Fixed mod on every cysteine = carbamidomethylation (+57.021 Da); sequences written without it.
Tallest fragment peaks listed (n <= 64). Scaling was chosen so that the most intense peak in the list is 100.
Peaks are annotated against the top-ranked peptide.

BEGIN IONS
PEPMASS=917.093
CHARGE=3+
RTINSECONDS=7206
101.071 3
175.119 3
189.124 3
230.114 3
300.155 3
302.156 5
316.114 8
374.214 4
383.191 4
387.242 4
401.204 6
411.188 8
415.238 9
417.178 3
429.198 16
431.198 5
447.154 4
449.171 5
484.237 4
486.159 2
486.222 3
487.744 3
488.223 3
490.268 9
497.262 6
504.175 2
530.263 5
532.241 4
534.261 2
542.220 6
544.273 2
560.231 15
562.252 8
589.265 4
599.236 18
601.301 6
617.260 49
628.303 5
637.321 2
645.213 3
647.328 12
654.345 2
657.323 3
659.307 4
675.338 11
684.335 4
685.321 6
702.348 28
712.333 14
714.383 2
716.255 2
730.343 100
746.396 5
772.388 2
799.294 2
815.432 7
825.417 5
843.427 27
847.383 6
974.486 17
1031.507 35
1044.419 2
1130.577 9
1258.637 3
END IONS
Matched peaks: 175.119: y1 +R, 374.214: y3 +AQ, 647.328: y5 +SW, 746.396: y6 +V, 974.486: y8 +PM, 487.744: y8(2+), 1031.507: y9 +G, 1130.577: y10 +V, 1258.637: y11 +Q, 449.171: b4, 562.252: b5 +L, 675.338: b6 +I, 847.383: b8 +GD, 657.323: b6-H2O, 534.261: a5, 316.114: int(DEA), 383.191: int(IGDP), 447.154: int(MDEA), 101.071: Q immonium
Leading candidate: TEAM(ox)LIGDPMDEATQVGPMVSWAQR (confidence 0.99)
Mods: oxidation on M4
Chemical formula: C116H185N31O40S3
Monoisotopic mass: 2748.2557 Da
Share of listed intensity explained: 25%
Bonds covered: 12 of 24
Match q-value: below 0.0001
Precursor neutral mass: 2748.257 Da
Order not fixed by the main ion series: T1-M4, G7-D8, P9-T14, P18-M19, S21-W22, A23-Q24

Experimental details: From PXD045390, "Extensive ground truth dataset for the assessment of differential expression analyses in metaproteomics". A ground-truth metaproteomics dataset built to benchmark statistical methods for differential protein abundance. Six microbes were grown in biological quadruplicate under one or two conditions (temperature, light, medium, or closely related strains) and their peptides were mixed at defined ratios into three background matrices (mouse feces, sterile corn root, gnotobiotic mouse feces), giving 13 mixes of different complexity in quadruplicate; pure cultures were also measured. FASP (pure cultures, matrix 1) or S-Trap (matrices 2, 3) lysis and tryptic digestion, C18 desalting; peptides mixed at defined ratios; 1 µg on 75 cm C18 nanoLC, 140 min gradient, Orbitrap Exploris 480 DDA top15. Protease: trypsin. Acquired on Orbitrap Exploris 480 with HCD.